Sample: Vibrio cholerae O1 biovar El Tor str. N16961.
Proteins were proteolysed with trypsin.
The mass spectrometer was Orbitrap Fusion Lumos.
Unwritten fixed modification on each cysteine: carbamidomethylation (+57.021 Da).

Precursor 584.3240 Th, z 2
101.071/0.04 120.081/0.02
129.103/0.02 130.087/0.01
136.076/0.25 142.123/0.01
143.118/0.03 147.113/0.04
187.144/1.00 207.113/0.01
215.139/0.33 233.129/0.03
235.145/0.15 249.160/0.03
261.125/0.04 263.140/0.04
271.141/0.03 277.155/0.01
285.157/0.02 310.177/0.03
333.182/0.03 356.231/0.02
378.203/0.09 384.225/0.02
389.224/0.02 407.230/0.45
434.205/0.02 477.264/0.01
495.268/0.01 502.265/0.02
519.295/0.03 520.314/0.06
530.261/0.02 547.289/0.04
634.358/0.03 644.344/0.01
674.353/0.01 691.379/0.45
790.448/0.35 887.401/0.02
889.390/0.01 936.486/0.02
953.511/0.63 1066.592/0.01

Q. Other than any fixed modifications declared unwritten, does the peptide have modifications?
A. Negative.

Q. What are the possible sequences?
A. {"TLYVGNLPYK": "99%"}

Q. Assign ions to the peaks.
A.
mz,ion
187.144,a2
953.511,y8
691.379,y6
407.230,y3
790.448,y7
215.139,b2
136.076,immonium Y
235.145,internal YV-CO
378.203,b3
520.314,y4
263.140,internal YV
261.125,internal PY
147.113,y1
233.129,internal PY-CO
310.177,y2
249.160,internal LY-CO
271.141,internal VGN
634.358,y5
434.205,internal YVGN
285.157,internal GNL
936.486,y8-NH3
384.225,internal VGNL
129.103,y1-H2O
277.155,internal LY
674.353,y6-NH3
130.087,y1-NH3
1066.592,y9

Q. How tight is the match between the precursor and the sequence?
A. The calculated m/z equals 584.3241; accordingly, the error equals -0.1 ppm.

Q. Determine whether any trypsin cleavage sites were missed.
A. Zero.